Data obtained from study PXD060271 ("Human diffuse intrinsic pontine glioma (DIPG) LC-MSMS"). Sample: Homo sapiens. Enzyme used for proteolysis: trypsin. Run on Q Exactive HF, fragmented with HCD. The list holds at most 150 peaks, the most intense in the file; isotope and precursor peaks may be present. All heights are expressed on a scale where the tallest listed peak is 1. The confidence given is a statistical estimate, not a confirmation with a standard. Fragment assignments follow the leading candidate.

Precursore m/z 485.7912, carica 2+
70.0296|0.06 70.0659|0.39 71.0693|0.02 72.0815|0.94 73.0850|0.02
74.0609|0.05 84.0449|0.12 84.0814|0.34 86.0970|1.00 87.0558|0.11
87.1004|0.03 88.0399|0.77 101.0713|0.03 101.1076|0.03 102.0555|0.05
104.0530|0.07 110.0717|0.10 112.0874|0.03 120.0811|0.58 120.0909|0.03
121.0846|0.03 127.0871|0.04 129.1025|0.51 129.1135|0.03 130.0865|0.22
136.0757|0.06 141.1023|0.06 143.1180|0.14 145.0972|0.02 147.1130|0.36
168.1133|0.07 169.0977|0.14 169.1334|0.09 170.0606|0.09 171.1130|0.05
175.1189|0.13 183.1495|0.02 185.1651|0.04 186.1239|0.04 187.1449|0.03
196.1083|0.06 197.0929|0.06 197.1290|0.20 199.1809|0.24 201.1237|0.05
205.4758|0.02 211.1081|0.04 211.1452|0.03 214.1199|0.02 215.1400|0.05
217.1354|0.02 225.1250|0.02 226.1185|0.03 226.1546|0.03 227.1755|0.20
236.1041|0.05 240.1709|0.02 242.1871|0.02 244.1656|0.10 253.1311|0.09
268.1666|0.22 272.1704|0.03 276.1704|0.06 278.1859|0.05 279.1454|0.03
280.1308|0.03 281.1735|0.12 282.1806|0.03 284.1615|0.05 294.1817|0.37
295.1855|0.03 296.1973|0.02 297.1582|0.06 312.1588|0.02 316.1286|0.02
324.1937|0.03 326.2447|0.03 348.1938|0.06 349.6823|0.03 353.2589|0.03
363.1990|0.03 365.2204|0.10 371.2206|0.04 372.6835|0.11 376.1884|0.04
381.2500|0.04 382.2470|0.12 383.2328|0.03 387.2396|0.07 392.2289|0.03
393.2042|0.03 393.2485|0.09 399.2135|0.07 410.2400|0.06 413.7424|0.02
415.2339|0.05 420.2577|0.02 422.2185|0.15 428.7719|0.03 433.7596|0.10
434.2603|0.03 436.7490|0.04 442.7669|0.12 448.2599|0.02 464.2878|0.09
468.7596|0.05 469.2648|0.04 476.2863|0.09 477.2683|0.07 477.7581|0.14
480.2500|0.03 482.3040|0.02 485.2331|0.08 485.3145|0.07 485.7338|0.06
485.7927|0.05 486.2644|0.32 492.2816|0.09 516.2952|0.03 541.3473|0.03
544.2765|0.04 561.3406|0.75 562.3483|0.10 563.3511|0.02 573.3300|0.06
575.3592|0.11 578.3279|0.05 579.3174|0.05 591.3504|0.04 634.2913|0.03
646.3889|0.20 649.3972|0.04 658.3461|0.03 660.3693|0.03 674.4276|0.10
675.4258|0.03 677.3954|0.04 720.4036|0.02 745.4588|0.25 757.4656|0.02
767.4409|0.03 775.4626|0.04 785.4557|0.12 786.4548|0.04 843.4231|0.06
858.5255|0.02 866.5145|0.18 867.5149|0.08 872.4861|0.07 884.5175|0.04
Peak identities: 70.0659 -> immonium P; 71.0693 -> immonium P iso1; 72.0815 -> immonium V; 73.0850 -> immonium V iso1; 84.0814 -> immonium K-NH3; 86.0970 -> immonium L/I; 87.0558 -> a1; 87.1004 -> immonium L/I iso1; 101.1076 -> immonium K; 120.0811 -> immonium F; 121.0846 -> immonium F iso1; 129.1025 -> y1-H2O; 130.0865 -> y1-NH3; 141.1023 -> int(PA-CO); 143.1180 -> int(AV-CO); 147.1130 -> y1; 169.0977 -> int(PA); 169.1334 -> int(T(-18.01)L-CO); 171.1130 -> int(AV); 183.1495 -> int(LP-CO); 186.1239 -> a2; 196.1083 -> b2-H2O; 197.0929 -> b2-NH3; 197.1290 -> int(T(-18.01)L); 211.1452 -> int(LP); 214.1199 -> b2; 268.1666 -> int(PAV); 276.1704 -> y2-H2O; 278.1859 -> int(VT(-18.01)L-H2O); 279.1454 -> b3-H2O; 280.1308 -> b3-NH3; 281.1735 -> y5++; 282.1806 -> int(LPA); 294.1817 -> y2; 295.1855 -> y2 iso1; 296.1973 -> int(VT(-18.01)L); 297.1582 -> b3; 365.2204 -> int(T(-18.01)LPA); 381.2500 -> int(LPAV); 382.2470 -> a4; 392.2289 -> b4-H2O; 393.2485 -> y3; 410.2400 -> b4; 415.2339 -> int(PAVF); 420.2577 -> y8-NH3++; 428.7719 -> y8++; 464.2878 -> y4; 485.7927 -> precursor++; 561.3406 -> y5; 562.3483 -> y5 iso1; 563.3511 -> y5 iso2; 578.3279 -> b6; 660.3693 -> b7-NH3; 674.4276 -> y6; 675.4258 -> y6 iso1; 677.3954 -> b7; 757.4656 -> y7
Best match: NVT(-18.01)LPAVFK 65%
Observed mass: 969.568 Da